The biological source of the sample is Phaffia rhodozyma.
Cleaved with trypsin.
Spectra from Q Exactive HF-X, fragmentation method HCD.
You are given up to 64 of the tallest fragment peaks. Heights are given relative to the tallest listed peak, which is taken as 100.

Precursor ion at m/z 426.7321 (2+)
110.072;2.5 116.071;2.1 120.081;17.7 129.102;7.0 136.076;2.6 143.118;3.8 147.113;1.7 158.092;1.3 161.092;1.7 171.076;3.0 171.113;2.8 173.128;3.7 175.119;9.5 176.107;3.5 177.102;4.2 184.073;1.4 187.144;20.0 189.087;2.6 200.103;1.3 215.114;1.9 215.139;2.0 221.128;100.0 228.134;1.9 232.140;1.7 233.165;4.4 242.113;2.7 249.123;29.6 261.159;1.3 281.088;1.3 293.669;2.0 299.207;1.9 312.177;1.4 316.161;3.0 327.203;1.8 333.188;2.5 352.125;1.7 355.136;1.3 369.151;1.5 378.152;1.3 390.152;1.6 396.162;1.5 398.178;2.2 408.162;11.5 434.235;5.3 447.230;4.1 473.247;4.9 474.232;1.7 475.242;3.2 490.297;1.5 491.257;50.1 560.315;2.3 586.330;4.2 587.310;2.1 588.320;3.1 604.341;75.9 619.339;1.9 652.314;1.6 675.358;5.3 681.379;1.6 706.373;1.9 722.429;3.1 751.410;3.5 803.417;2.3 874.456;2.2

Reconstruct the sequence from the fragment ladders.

Neutral mass 851.450 Da (precursor m/z 426.7321, 2+).

y ladder from the C-terminus, baseline water + proton = 19.018:
y1 175.119: +156.101 = R
y2 232.140: +57.021 = G
y3 333.188: +101.048 = T
y4 434.235: +101.047 = T
y5 491.257: +57.022 = G
y6 604.341: +113.084 = L/I
y7 751.410: +147.069 = F
Step from the final y ion to the whole peptide (MH+): 101.05 = T

TFLGTTGR is the matched peptide, and its calculated mass is 851.450 Da. The masses do not tell L from I, so that choice is not read from the ladders.

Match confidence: 0.99
Ion assignments:
| m/z | ion |
|---|---|
| 221.128 | a2 |
| 604.341 | y6 |
| 491.257 | y5 |
| 249.123 | b2 |
| 120.081 | imm(F) |
| 175.119 | y1 |
| 434.235 | y4 |
| 473.247 | y5-H2O |
| 233.165 | internal FL-CO |
| 586.330 | y6-H2O |
| 143.118 | internal LG-CO |
| 751.410 | y7 |
| 316.161 | y3-NH3 |
| 171.113 | internal LG |
| 333.188 | y3 |
| 587.310 | y6-NH3 |
| 293.669 | y6-H2O^2 |
| 215.114 | y2-NH3 |
| 474.232 | y5-NH3 |
| 232.140 | y2 |
| 158.092 | y1-NH3 |
| 261.159 | internal FL |